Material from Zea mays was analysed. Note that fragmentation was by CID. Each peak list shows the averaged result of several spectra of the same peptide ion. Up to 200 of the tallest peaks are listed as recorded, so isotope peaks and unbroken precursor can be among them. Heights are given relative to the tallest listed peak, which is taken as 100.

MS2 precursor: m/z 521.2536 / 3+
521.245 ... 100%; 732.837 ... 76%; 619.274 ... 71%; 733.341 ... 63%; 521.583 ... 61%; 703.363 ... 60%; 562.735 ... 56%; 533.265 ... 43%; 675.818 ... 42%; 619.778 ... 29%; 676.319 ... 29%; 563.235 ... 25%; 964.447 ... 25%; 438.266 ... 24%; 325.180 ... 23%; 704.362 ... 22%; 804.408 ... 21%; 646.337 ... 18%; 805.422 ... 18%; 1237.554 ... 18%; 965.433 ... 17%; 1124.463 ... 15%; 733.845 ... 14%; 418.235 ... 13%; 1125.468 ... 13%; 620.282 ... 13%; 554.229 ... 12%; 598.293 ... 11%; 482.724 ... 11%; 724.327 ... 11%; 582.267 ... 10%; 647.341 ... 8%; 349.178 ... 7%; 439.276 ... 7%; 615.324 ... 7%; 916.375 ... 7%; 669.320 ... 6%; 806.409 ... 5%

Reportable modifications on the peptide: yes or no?
Yes. To report: carbamidomethylation on C5 and carbamidomethylation on C6.

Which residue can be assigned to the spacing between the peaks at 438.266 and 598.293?
Peak-to-peak difference 160.027; matches cysteine (C) with carbamidomethylation, residue mass 160.031.

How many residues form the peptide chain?
13 residues long.

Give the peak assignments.
418.235 y3; 533.265 y4; 646.337 y5; 703.363 y6; 804.408 y7; 964.447 y8; 482.724 y8++; 1124.463 y9; 562.735 y9++; 1237.554 y10; 619.274 y10++; 675.818 y11++; 732.837 y12++; 325.180 b3; 438.266 b4; 598.293 b5; 916.375 b8; 554.229 y9-NH3++; 724.327 y12-NH3++; 521.245 parent+++; 439.276 b4 13C; 521.583 parent+++ 13C; 563.235 y9++ 13C; 619.778 y10++ 13C; 620.282 y10++ 13C2; 647.341 y5 13C; 676.319 y11++ 13C; 704.362 y6 13C; 733.341 y12++ 13C; 733.845 y12++ 13C2; 805.422 y7 13C; 1125.468 y9 13C

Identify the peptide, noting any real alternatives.
* PNIIC(cam)C(cam)TGIDKDR: high, 99%

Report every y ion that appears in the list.
y3, y4, y5, y6, y7, y8, y9, y10, y11 and y12.

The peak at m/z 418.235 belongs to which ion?
The signal at m/z 418.235 corresponds to y3, namely the last 3 residues (KDR), charge 1+.

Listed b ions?
b3, b4, b5 and b8.